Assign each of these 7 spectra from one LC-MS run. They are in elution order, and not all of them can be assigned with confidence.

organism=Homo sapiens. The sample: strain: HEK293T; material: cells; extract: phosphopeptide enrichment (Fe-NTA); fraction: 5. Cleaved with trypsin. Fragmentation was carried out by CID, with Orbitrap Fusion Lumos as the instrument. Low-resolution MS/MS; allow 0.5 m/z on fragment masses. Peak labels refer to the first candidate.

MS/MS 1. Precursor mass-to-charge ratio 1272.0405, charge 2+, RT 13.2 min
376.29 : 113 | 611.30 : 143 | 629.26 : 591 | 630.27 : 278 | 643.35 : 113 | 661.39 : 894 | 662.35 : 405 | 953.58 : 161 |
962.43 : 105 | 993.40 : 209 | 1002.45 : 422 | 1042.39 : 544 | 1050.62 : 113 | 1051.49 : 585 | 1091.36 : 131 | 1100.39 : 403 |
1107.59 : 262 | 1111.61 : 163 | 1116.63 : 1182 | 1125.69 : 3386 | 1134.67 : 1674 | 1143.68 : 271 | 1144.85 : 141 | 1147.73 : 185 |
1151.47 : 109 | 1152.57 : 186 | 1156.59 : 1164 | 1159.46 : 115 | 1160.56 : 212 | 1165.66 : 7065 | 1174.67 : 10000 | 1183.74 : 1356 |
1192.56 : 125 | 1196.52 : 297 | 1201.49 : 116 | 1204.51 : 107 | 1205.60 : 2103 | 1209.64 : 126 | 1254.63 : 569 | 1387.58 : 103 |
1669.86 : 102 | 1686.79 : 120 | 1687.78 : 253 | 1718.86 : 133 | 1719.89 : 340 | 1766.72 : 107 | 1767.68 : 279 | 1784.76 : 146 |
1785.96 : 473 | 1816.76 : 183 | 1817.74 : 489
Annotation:
376.29	y_1+ +K(+229.16)
661.39	y_4+ +PGM
1719.89	y_13+
1100.39	y_18++
1204.51	b_9+
1718.86	y_14-H3PO4+
629.26	b_5-H3PO4+
1784.76	b_15-H3PO4+
1687.78	a_14+
630.27	b_5-H3PO4+ isotope
662.35	y_4+ isotope
Best hit: (+229.16)-DGSGT(+79.97)PSRHSLSGS(+79.97)S(+79.97)PGMK(+229.16) 0.15 or (+229.16)-DGSGT(+79.97)PSRHSLS(+79.97)GSS(+79.97)PGMK(+229.16) 0.15 or (+229.16)-DGSGT(+79.97)PSRHS(+79.97)LSGSS(+79.97)PGMK(+229.16) 0.10 or (+229.16)-DGSGT(+79.97)PS(+79.97)RHSLSGSS(+79.97)PGMK(+229.16) 0.10 or other 0.50

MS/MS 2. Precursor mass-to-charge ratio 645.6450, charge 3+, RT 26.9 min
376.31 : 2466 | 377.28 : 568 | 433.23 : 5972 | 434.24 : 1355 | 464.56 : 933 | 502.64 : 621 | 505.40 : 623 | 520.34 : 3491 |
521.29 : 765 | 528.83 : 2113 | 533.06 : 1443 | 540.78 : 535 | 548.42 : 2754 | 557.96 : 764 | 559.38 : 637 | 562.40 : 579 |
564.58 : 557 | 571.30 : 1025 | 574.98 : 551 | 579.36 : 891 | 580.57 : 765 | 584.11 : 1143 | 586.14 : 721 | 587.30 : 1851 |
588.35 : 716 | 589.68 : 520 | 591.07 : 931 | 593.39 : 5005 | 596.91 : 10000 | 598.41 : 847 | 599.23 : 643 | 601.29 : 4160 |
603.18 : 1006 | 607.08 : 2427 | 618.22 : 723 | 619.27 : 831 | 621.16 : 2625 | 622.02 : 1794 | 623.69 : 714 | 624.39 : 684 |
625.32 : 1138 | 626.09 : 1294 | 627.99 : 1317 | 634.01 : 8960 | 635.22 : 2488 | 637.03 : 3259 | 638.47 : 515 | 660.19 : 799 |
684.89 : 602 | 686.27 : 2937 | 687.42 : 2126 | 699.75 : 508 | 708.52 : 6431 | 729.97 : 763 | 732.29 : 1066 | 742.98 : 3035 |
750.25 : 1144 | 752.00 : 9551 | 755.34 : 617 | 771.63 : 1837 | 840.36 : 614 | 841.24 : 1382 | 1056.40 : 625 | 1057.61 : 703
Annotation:
376.31	y_1+ +K(+229.16)
433.23	y_2+ +G
520.34	y_3+ +S
750.25	y_5+ +DD
562.40	y_8++ +DEE
596.91	y_9++ +S(-18.01)
625.32	y_10++ +G
587.30	b_3+ +(+229.16)-IED
686.27	b_4+ +V
464.56	b_7++ +GS(-18.01)D
1056.40	b_8+ +E
528.83	b_8++
593.39	b_9++ +E
708.52	b_11++ +DD
752.00	b_12++ +S
742.98	b_12-H2O++
559.38	a_3+
732.29	y_12++ or y_5-H2O+
377.28	y_1+ isotope
434.24	y_2+ isotope
521.29	y_3+ isotope
588.35	b_3+ isotope
Best hit: (+229.16)-IEDVGS(-18.01)DEEDDSGK(+229.16) 0.80 or (+229.16)-IEDVGSD(-18.01)EEDDSGK(+229.16) 0.05 or other 0.15

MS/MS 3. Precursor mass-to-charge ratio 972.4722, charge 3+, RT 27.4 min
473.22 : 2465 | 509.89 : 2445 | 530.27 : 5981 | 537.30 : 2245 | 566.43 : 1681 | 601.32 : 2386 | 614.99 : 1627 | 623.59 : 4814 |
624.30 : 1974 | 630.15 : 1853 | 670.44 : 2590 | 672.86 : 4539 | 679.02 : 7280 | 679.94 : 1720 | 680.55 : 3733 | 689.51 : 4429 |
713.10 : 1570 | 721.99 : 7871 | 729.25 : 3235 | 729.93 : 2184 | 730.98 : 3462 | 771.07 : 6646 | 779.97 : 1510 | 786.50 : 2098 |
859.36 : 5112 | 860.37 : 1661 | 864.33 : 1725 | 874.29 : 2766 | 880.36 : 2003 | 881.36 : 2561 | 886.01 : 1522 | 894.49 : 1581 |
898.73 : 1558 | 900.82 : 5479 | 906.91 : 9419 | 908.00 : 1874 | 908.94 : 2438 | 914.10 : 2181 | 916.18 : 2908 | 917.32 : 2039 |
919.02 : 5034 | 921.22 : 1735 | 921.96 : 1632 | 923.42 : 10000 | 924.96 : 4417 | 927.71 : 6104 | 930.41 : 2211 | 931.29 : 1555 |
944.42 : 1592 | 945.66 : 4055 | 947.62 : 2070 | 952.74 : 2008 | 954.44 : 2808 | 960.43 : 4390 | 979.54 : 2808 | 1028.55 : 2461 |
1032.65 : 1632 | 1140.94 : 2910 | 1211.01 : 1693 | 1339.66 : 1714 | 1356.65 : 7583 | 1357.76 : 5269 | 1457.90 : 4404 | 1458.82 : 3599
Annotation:
473.22	y_2+ +PK(+229.16)
530.27	y_3+ +G
601.32	y_4+ +A
859.36	y_7+ +GNS
930.41	y_8+ +A
630.15	y_12++
1356.65	y_13+ +P
679.02	y_13++
1032.65	y_20++
1140.94	y_22++ +SE
672.86	b_10++
779.97	b_12++ +IT
1028.55	b_18++
537.30	b_3-H3PO4+
624.30	b_4-H3PO4+
881.36	b_7-H3PO4+
509.89	b_8-H3PO4++
566.43	b_9-H3PO4++
680.55	b_11-H3PO4++
730.98	b_12-H3PO4++
729.25	y_14++ or b_11++
880.36	a_6+ or b_15-H3PO4++
979.54	b_18-H3PO4++ or b_7+
1457.90	y_14+ or b_11+
860.37	y_7+ isotope
931.29	y_8+ isotope
1357.76	y_13+ isotope
Best hit: (+229.16)-S(+79.97)HTSEGAHLDITPNSGAAGNSAGPK(+229.16) with an M+1 precursor 0.50 or (+229.16)-SHT(+79.97)SEGAHLDITPN(+0.98)SGAAGNSAGPK(+229.16) 0.25 or (+229.16)-SHTS(+79.97)EGAHLDITPNSGAAGNSAGPK(+229.16) with an M+1 precursor 0.15 or (+229.16)-SHT(+79.97)SEGAHLDITPNSGAAGNSAGPK(+229.16) with an M+1 precursor 0.10
Organism: Homo sapiens

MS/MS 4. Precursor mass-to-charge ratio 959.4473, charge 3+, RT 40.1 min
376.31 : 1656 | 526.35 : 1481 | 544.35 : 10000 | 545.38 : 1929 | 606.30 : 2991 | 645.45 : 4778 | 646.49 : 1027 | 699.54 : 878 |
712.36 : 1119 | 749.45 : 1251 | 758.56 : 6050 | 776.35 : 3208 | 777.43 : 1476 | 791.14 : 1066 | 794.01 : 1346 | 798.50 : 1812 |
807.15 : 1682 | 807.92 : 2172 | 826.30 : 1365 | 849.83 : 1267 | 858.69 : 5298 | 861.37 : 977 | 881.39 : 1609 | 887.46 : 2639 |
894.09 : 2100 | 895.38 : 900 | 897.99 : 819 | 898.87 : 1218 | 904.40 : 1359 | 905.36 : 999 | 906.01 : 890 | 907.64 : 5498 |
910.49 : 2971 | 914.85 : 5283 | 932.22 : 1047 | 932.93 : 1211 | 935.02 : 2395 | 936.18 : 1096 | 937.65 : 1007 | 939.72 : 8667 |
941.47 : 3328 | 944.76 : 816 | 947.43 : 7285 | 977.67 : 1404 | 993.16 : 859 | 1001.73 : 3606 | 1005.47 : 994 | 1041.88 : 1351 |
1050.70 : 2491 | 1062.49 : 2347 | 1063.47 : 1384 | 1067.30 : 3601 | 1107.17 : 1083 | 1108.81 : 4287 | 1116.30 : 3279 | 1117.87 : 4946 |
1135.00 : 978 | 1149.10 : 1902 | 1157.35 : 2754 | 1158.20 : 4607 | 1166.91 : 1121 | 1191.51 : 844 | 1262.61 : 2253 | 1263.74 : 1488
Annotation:
376.31	y_1+ +K(+229.16)
544.35	y_3+ +PA
645.45	y_4+ +T
776.35	y_5+ +M
904.40	y_6+ +Q
1005.47	y_7+ +T
1062.49	y_8+ +G
1191.51	y_9+ +E
1262.61	y_10+ +A
881.39	b_5+
699.54	b_10++
907.64	b_14++
1050.70	b_17++ +GTQ
1116.30	b_18++ +M
1166.91	b_19++ +T
712.36	b_4-H3PO4+
758.56	b_12-H3PO4++
794.01	b_13-H3PO4++
858.69	b_14-H3PO4++
937.65	b_16-H3PO4++
1001.73	b_17-H3PO4++
1067.30	b_18-H3PO4++
526.35	y_3-H2O+ or b_3-H3PO4+
606.30	b_3-H2O+ or b_8++
545.38	y_3+ isotope
646.49	y_4+ isotope
777.43	y_5+ isotope
905.36	y_6+ isotope
1063.47	y_8+ isotope
1263.74	y_10+ isotope
Best hit: (+229.16)-RAS(+79.97)WASENGETDAEGTQMTPAK(+229.16) with an M+1 precursor 0.75 or (+229.16)-RASWAS(+79.97)ENGETDAEGTQMTPAK(+229.16) with an M+1 precursor 0.20
Organism: Homo sapiens

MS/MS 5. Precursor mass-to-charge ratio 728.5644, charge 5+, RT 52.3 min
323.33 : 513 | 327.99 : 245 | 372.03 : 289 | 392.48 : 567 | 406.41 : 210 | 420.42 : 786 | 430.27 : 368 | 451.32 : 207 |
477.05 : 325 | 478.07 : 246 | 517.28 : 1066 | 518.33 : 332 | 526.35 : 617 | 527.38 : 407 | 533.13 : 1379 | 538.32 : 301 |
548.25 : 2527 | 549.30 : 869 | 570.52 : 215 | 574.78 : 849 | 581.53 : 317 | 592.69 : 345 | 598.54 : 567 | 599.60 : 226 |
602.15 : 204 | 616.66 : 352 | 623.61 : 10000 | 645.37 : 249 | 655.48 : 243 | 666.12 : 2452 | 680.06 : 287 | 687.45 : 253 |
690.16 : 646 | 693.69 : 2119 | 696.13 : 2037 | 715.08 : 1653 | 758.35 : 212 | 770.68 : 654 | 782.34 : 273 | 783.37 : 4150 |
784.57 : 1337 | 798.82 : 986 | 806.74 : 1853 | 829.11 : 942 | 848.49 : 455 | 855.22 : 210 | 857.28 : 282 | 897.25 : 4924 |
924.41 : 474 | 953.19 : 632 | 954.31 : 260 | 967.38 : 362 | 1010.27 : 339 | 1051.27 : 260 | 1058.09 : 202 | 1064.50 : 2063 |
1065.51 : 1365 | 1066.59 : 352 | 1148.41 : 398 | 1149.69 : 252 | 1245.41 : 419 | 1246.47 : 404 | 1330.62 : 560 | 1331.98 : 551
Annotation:
430.27	y_4+
857.28	y_7+ +PSY(+79.97)
1148.41	y_10+ +PPP
574.78	y_10++
623.61	y_11++ +P
848.49	y_15++
897.25	y_16++ +P
1058.09	y_19++ +PPQ
655.48	b_4+
783.37	b_5+ +Q
1330.62	b_10+
666.12	b_10++
784.57	b_5+ isotope
Best hit: (+229.16)-APQ(+0.98)QQPPPQQPPPPQPPPQQPPPPPSY(+79.97)SPAR 0.65 or (+229.16)-APQQ(+0.98)QPPPQQPPPPQPPPQQPPPPPSY(+79.97)SPAR 0.15 or (+229.16)-APQQQ(+0.98)PPPQQPPPPQPPPQQPPPPPSY(+79.97)SPAR 0.05 or other 0.15
Organism: Homo sapiens

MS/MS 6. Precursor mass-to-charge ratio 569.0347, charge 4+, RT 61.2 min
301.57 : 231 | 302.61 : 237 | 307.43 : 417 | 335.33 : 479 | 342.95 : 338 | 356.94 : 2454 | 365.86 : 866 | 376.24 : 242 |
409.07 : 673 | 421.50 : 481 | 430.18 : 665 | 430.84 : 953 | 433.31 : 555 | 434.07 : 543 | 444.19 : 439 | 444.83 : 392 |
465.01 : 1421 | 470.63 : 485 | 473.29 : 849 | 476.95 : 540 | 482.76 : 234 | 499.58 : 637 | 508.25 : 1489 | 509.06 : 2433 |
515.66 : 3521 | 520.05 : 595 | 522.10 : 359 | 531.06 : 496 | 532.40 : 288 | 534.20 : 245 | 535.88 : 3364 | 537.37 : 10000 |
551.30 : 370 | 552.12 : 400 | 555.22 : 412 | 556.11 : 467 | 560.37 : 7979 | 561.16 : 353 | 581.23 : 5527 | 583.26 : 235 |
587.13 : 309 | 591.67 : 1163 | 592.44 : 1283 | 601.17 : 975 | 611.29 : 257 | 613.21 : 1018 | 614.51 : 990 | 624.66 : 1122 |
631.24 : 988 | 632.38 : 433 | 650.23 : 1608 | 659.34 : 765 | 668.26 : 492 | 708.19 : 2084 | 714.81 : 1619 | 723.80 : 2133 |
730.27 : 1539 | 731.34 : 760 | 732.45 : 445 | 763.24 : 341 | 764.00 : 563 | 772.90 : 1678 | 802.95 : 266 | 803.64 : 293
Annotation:
376.24	y_1+ +K(+229.16)
433.31	y_2+ +G
532.40	y_3+ +V
537.37	y_8++
581.23	y_9++ +S
624.66	y_10++ +S
708.19	y_11++ +S(+79.97)
473.29	b_3+ +(+229.16)-SGV
631.24	b_5+ +AS
730.27	b_6+ +V
613.21	b_5-H2O+
508.25	b_9-H3PO4++
591.67	b_10-H2O++
515.66	y_13-H3PO4+++ or y_12+++
601.17	y_15+++ or b_10++
632.38	b_5+ isotope
731.34	b_6+ isotope
Best hit: (+229.16)-SGVASVES(+79.97)SSGEAFHVGK(+229.16) 0.65 or (+229.16)-SGVASVESS(+79.97)SGEAFHVGK(+229.16) 0.20 or (+229.16)-SGVASVESSS(+79.97)GEAFHVGK(+229.16) 0.05 or (+229.16)-SGVAS(+79.97)VESSSGEAFHVGK(+229.16) 0.05
Organism: Bos taurus

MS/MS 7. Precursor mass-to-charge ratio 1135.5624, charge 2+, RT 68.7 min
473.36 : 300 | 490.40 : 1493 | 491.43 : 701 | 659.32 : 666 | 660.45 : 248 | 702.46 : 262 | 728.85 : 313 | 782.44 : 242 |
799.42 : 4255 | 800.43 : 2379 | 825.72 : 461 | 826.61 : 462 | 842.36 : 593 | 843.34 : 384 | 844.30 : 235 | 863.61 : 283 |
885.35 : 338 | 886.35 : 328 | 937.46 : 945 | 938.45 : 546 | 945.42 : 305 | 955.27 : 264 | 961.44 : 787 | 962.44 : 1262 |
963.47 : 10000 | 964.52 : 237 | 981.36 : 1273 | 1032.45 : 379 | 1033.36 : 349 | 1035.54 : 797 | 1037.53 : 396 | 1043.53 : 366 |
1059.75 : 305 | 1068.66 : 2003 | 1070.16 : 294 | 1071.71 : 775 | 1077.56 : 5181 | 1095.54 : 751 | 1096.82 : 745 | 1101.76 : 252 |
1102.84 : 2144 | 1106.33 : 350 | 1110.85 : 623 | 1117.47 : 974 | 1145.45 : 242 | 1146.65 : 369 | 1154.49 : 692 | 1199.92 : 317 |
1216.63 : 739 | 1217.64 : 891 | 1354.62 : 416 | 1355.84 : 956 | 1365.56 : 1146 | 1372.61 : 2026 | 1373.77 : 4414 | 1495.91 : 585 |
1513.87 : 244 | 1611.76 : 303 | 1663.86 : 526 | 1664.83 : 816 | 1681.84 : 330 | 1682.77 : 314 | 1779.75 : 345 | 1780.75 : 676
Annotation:
490.40	y_2+ +NK(+229.16)
702.46	y_4+ +PD
799.42	y_5+ +P
1513.87	y_11+
659.32	b_5+
885.35	b_7+ +PE
1032.45	b_8+ +F
1145.45	b_9+ +L
1216.63	b_10+ +A
1664.83	b_14+
1779.75	b_15+ +D
782.44	y_5-NH3+
1035.54	y_7-H2O+
1663.86	y_13-H2O+
1365.56	b_11-H2O+
1372.61	b_12-H3PO4+
660.45	b_5+ isotope
800.43	y_5+ isotope
Best hit: (+229.16)-SSSPAPEFLAS(+79.97)SPPDNK(+229.16) with an M+1 precursor 0.60 or (+229.16)-SSSPAPEFLASS(+79.97)PPDNK(+229.16) with an M+1 precursor 0.35
Organism: Homo sapiens